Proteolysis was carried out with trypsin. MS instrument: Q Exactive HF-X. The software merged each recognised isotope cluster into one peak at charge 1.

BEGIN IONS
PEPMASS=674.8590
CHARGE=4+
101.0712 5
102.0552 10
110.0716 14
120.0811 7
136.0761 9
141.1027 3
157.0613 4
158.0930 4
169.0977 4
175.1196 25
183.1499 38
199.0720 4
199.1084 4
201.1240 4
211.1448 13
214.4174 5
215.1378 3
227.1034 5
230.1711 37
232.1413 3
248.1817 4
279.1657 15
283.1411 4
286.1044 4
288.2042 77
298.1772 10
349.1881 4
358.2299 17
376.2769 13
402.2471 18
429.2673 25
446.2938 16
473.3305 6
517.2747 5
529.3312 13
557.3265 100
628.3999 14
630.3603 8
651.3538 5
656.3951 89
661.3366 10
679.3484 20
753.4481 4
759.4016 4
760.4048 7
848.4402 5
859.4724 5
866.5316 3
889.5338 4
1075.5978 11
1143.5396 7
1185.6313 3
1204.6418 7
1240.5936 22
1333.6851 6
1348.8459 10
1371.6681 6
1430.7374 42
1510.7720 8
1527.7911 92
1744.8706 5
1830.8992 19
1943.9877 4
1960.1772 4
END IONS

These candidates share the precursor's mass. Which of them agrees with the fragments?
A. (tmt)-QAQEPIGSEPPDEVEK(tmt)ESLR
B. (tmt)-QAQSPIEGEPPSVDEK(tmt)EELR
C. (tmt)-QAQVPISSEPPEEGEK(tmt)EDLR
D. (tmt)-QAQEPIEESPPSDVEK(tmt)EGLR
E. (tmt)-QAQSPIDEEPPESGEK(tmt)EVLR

Answer: C
The b and y ions that match come to 6 for A, 6 for B, 16 for C, 5 for D and 5 for E.

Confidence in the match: 99%
Identified fragments: 101.0712: immonium Q | 102.0552: immonium E | 158.0930: y(1)-NH3 | 175.1196: y(1) | 183.1499: int PI-CO | 199.1084: int EP-CO | 201.1240: int IS | 211.1448: int PI | 227.1034: int EP | 230.1711: intact tag | 288.2042: y(2) | 298.1772: int PIS | 358.2299: b(1) | 429.2673: b(2) | 529.3312: a(3) | 557.3265: b(3) | 628.3999: a(4) | 656.3951: b(4) | 753.4481: b(5) | 866.5316: b(6) | 889.5338: y(5) | 1075.5978: y(7) | 1204.6418: y(8) | 1333.6851: y(9) | 1430.7374: y(10) | 1510.7720: y(11)-NH3 | 1527.7911: y(11) | 1830.8992: y(14) | 1943.9877: y(15)